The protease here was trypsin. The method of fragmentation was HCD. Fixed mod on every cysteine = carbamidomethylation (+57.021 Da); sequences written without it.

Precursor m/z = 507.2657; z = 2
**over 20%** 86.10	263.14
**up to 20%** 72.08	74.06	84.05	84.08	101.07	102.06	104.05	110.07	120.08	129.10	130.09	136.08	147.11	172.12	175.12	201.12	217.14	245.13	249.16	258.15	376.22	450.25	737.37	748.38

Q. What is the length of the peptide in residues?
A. It contains 7 residues.

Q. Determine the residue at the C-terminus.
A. Arginine [R].

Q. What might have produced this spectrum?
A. YLTWFQR, 90%

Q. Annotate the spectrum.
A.
74.06  immonium T
84.05  immonium Q-NH3
86.10  immonium L/I
101.07  immonium Q
120.08  immonium F
136.08  immonium Y
175.12  y1
249.16  a2
450.25  y3
737.37  y5

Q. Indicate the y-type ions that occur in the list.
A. y1, y3 and y5.

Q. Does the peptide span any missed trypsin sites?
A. It has none.

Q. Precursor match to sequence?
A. Taking 507.2638 as the calculated m/z, the error equals +3.7 ppm.